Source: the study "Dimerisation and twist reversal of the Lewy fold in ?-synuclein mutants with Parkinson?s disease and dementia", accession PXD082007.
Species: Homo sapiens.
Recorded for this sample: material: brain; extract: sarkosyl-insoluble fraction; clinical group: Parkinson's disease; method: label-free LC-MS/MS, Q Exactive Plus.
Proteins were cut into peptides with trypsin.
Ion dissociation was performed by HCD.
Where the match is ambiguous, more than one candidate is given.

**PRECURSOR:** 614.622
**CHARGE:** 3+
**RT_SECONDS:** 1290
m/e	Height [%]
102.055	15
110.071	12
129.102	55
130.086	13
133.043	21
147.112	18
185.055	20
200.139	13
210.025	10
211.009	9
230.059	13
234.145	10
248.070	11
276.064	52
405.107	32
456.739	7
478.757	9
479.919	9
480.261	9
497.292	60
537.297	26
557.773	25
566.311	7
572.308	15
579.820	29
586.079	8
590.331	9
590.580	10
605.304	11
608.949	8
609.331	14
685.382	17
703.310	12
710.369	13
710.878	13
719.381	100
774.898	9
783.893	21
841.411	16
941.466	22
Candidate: C(cam)DEPILSN(deam)RSGDHRGK (very likely)
Elemental formula: C73H120N26O28S | Intensity explained: 68% | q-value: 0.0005 | Organism: Homo sapiens | Order not fixed by the main ion series: P4-L6, S7-N8, R9-D12, H13-G15
Peak annotations:
mz,ion
147.11,y_1
497.29,y_4
456.74,y_8^2+
557.77,y_10^2+
719.38,y_13^2+
479.92,y_13^3+
783.89,y_14^2+
841.41,y_15^2+
276.06,b_2
405.11,b_3
129.10,y_1-H2O
130.09,y_1-NH3
480.26,y_4-NH3
605.30,y_11-H2O^2+
710.37,y_13-H2O^2+
710.88,y_13-NH3^2+
774.90,y_14-H2O^2+
133.04,a_1
248.07,a_2
608.95,precursor-NH3^3+
102.06,imm. E
110.07,imm. H